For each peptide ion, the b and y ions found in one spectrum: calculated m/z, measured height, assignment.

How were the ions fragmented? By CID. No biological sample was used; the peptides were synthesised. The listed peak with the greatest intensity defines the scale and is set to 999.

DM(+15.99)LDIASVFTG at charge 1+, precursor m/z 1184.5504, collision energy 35
376.1537 = 10 b3
491.1806 = 41 b4
581.2930 = 31 y6
604.2647 = 41 b5
675.3018 = 165 b6
762.3339 = 103 b7
861.4022 = 999 b8
922.4880 = 10 y9
1008.4706 = 505 b9
1109.5183 = 659 b10

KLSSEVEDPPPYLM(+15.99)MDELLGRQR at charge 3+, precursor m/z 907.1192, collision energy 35
329.2183 = 16 b3
436.2591 = 81 y7 2+
516.3001 = 32 y4
545.2930 = 32 b5
629.3842 = 16 y5
644.3614 = 48 b6
671.8299 = 32 b12 2+
728.3719 = 16 b13 2+
742.4683 = 32 y6
770.8842 = 32 y12 2+
773.4039 = 64 b7
801.8896 = 32 b14 2+
819.4105 = 64 y13 2+
867.4099 = 32 b15 2+
867.9370 = 81 y14 2+
871.5108 = 210 y7
888.4309 = 854 b8
916.4633 = 999 y15 2+
924.9233 = 32 b16 2+
973.9768 = 64 y16 2+
985.4836 = 16 b9
986.5378 = 32 y8
1038.4980 = 81 y17 2+
1045.9867 = 32 b18 2+
1082.5364 = 16 b10
1088.0322 = 64 y18 2+
1102.5287 = 177 b19 2+
1117.5782 = 16 y9
1152.5536 = 48 y19 2+
1196.0696 = 32 y20 2+
1209.0900 = 32 b21 2+
1239.5856 = 97 y21 2+
1264.6136 = 32 y10
1273.1193 = 16 b22 2+
1296.1277 = 64 y22 2+

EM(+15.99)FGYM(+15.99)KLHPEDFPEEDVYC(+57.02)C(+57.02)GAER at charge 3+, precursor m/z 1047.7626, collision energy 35
424.1537 = 10 b3
432.2201 = 20 y4
460.1880 = 20 b7 2+
585.2595 = 40 b9 2+
592.2508 = 70 y5
644.2385 = 10 b5
698.3073 = 50 b11 2+
742.7927 = 220 y12 2+
752.2814 = 160 y6
755.8207 = 260 b12 2+
791.2739 = 30 b6
816.3268 = 180 y13 2+
829.3549 = 130 b13 2+
873.8403 = 20 y14 2+
877.8813 = 20 b14 2+
915.3447 = 310 y7
919.3688 = 20 b7
938.3616 = 40 y15 2+
942.4026 = 80 b15 2+
986.8880 = 999 y16 2+
1006.9239 = 130 b16 2+
1014.4131 = 340 y8
1032.4529 = 90 b8
1055.4175 = 60 y17 2+
1064.4374 = 80 b17 2+
1111.9595 = 40 y18 2+
1113.9716 = 60 b18 2+
1129.4401 = 160 y9
1169.5118 = 240 b9
1176.0070 = 40 y19 2+
1195.5032 = 30 b19 2+
1249.5247 = 80 y20 2+
1258.4827 = 120 y10
1266.5646 = 30 b10
1275.5186 = 20 b20 2+
1331.0564 = 30 y21 2+
1355.5338 = 20 b21 2+
1359.5671 = 120 y22 2+
1384.0446 = 20 b22 2+
1387.5253 = 50 y11
1419.5631 = 20 b23 2+
1433.1013 = 160 y23 2+
1484.5780 = 569 y12
1510.6342 = 50 b12
1631.6465 = 220 y13
1657.7025 = 40 b13
1746.6735 = 50 y14
1972.7688 = 20 y16